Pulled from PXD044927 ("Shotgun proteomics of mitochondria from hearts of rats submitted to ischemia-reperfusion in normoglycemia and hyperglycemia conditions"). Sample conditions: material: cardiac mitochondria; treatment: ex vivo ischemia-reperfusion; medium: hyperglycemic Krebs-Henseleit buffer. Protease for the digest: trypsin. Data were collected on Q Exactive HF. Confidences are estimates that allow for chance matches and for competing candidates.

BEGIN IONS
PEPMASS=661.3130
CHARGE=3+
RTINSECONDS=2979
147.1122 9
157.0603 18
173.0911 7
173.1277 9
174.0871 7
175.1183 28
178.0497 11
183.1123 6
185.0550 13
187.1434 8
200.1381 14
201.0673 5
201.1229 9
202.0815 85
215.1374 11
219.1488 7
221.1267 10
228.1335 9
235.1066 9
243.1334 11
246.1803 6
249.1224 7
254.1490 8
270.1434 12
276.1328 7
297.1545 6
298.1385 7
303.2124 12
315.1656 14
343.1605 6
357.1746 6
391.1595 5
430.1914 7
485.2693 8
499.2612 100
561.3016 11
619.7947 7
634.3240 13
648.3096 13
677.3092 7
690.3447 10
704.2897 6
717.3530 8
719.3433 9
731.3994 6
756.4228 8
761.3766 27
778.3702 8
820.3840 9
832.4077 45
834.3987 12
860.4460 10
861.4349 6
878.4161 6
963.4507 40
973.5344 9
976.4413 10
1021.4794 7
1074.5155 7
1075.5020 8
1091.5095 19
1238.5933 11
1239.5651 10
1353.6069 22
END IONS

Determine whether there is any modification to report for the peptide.
No, none.

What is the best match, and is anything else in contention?
SNLSNIDFQMAAEEEKR, probability 0.99

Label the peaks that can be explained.
173.1277 internal LS-CO, 174.0871 a(2), 175.1183 y(1), 183.1123 internal LS-H2O, 185.0550 b(2)-NH3, 200.1381 internal NL-CO, 201.1229 internal LS, 202.0815 b(2), 228.1335 internal NL, 276.1328 internal FQ, 297.1545 b(3)-H2O, 298.1385 b(3)-NH3, 303.2124 y(2), 315.1656 b(3), 343.1605 internal NID, 391.1595 internal DFQ, 430.1914 internal SNID, 561.3016 y(4), 619.7947 y(10)²⁺, 677.3092 y(11)²⁺, 690.3447 y(5), 761.3766 y(6), 832.4077 y(7), 834.3987 y(14)²⁺, 963.4507 y(8), 1091.5095 y(9), 1238.5933 y(10), 1353.6069 y(11)

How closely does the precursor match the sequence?
That is an error of -2.0 ppm, since the calculated m/z is 661.3143.

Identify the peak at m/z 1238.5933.
m/z 1238.5933 corresponds to y(10), i.e. the last 10 residues (FQMAAEEEKR), charge 1+.

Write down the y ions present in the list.
y1, y2, y4, y5, y6, y7, y8, y9, y10, y11 and y14.